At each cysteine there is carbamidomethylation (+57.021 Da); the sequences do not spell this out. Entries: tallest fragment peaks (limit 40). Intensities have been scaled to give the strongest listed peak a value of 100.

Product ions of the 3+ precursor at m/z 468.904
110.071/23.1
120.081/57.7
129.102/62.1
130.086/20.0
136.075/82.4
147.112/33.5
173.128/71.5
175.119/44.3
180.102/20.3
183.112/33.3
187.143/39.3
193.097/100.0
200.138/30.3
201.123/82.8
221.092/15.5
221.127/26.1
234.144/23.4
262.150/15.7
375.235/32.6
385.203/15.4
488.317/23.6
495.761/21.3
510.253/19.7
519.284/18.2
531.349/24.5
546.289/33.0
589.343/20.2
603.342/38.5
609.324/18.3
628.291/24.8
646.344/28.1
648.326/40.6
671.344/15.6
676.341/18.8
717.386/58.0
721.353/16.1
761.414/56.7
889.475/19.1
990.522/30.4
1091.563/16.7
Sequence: FVHPM(+15.99)PAVFESK, 90%
Mods: oxidation on M5
Monoisotopic mass: 1403.6908 Da
Bond coverage: 5 of 11
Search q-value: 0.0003
Protein: Trehalose-6-phosphate synthase (100120006, A0A7M7IZH9)
Position in protein: 603-614
Neutral mass: 1403.690 Da
Residues the ladder does not order: F1-M5, P6-A7, F9-E10
Matched peaks: 147.11 y1 | 234.14 y2 | 510.25 y4 | 609.32 y5 | 628.29 b5 | 129.10 y1-18 | 130.09 y1-17 | 110.07 imm(H) | 120.08 imm(F)
Likely also present: ISLTTQLEDTKR [z=3] - 175.12 y1 | 201.12 b2 | 519.28 y4 | 648.33 y5 | 761.41 y6 | 889.48 y7 | 990.52 y8 | 1091.56 y9

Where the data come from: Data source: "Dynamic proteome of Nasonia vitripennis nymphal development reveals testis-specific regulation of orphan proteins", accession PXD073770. The sample was taken from Nasonia vitripennis. Digestion enzyme: trypsin. Measured on Q Exactive HF.